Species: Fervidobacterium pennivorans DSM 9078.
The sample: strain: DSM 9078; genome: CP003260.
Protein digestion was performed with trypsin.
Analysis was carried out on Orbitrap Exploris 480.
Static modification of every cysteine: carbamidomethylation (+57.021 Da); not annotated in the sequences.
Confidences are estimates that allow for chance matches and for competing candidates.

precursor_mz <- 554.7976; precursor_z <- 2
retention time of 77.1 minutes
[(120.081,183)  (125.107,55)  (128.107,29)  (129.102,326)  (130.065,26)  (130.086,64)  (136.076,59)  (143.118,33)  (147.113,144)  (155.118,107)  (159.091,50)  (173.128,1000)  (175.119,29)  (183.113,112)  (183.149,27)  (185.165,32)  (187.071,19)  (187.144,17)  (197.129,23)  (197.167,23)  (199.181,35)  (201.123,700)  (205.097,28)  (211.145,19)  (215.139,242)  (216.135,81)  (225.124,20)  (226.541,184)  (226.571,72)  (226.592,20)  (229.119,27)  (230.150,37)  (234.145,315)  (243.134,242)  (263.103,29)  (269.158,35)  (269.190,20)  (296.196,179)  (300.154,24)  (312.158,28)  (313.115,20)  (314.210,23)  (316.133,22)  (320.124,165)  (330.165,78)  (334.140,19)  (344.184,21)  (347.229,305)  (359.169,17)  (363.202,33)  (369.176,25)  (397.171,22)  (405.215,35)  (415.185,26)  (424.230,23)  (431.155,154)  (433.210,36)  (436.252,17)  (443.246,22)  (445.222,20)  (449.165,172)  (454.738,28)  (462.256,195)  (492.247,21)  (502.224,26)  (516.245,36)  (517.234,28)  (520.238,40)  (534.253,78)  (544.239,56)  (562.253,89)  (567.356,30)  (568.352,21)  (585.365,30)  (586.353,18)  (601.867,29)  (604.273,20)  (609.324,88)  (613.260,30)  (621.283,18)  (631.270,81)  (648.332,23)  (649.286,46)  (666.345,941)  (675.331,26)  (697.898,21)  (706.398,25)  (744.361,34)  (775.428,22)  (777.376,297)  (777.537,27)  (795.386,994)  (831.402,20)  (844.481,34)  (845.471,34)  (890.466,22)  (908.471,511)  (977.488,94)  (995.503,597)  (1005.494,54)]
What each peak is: 147.113 = y1 +K, 234.145 = y2 +S, 347.229 = y3 +L, 462.256 = y4 +D, 609.324 = y5 +F, 666.345 = y6 +G, 795.386 = y7 +E, 908.471 = y8 +I, 454.738 = y8^2+, 995.503 = y9 +S, 201.123 = b2 +LS, 314.210 = b3 +I, 443.246 = b4 +E, 129.102 = y1-18, 130.086 = y1-17, 216.135 = y2-18, 648.332 = y6-18, 777.376 = y7-18, 890.466 = y8-18, 977.488 = y9-18, 183.113 = b2-18, 296.196 = b3-18, 744.361 = b7-18, 173.128 = a2, 187.071 = int. EG, 205.097 = int. GF, 215.139 = int. IE-28, 225.124 = int. IE-18, 229.119 = int. DL, 243.134 = int. IE, 263.103 = int. FD, 300.154 = int. IEG, 320.124 = int. GFD, 330.165 = int. SIE, 334.140 = int. EGF, 433.210 = int. GFDL, 449.165 = int. EGFD, 120.081 = immonium F
Peptide call: LSIEGFDLSK
P(correct): 99%
Other possibilities: none
PTMs: none
Calculated mass: 1107.5812 Da
Mass error: -0.5 ppm
Explained intensity: 78%
Protein match: Dihydrolipoyl dehydrogenase (Ferpe_0825, H9UBP8)
Taxon: Fervidobacterium pennivorans
Neutral mass: 1107.581 Da